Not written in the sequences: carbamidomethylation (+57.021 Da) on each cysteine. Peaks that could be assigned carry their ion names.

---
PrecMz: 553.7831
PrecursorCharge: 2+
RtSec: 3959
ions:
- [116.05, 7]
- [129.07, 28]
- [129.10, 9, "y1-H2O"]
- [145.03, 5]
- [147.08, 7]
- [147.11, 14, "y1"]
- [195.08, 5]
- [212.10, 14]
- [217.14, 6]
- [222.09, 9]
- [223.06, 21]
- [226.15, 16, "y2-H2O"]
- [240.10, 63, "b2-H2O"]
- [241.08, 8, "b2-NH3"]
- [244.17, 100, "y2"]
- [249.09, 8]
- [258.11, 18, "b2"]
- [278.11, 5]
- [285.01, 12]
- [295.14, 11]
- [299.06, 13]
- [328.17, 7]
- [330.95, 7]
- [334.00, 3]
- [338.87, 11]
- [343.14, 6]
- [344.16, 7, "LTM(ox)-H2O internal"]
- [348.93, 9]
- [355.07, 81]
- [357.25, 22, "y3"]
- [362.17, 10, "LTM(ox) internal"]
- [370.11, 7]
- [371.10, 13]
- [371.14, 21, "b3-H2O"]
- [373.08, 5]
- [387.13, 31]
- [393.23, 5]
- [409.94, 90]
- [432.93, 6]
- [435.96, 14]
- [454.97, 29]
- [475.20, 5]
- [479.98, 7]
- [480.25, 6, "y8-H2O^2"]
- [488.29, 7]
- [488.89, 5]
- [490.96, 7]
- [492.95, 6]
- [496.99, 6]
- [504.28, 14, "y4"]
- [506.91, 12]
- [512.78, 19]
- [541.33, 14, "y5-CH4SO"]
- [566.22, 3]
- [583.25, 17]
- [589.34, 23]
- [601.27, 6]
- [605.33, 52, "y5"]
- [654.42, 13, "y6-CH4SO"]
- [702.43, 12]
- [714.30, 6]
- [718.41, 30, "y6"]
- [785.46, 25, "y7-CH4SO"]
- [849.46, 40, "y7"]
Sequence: EQMLTM(ox)LPK
ID confidence: moderate, 70%
Runners-up: EQM(ox)LTMLPK - very low, 25%
Protein match: Zinc finger and SCAN domain-containing protein 2 (ZSCAN2, Q7Z7L9)
Residues: 96-104
Protein's organism: Homo sapiens
Measured neutral mass: 1105.552 Da

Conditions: The specimen is from Homo sapiens. Enzyme used for proteolysis: trypsin. Fragmentation was carried out by HCD.